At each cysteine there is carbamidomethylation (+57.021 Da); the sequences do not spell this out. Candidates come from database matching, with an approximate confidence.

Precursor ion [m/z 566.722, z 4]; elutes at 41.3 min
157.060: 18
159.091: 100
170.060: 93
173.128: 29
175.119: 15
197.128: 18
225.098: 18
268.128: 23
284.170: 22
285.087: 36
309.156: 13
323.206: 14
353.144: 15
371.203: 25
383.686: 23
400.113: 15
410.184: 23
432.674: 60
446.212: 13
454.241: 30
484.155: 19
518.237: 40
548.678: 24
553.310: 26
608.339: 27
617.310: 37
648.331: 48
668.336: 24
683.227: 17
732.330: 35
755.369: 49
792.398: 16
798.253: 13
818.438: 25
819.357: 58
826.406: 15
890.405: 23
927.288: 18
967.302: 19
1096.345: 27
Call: WDDDAHEDESSSASDVM[+15.9949]SHK
ID confidence: 90%
Chemical formula: C90H130N26O41S
Theoretical neutral mass: 2262.8607 Da
Cleavages seen: 7 of 19
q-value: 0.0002
Organism: Mus musculus
Peptide ends: one end was not made by the enzyme
Ions assigned: 159.091 Imm-W, 284.170 y2+, 309.156 y5++, 371.203 y3+, 410.184 y7++, 454.241 y4-CH4SO+, 518.237 y4+, 553.310 y5-CH4SO+, 617.310 y5+, 668.336 y6-CH4SO+, 732.330 y6+, 755.369 y7-CH4SO+, 819.357 y7+, 826.406 y8-CH4SO+, 890.405 y8+

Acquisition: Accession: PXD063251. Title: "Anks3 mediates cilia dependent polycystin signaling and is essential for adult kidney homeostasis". The origin of the sample is Mus musculus. Sample details: strain: Pkd1 flox/flox; Pax8rtTA; TetOCre; material: primary kidney cell culture; extract: anti-Anks3 immunoprecipitate, 75 kDa gel band. Protein cleavage by trypsin. Data acquired on Q Exactive Plus.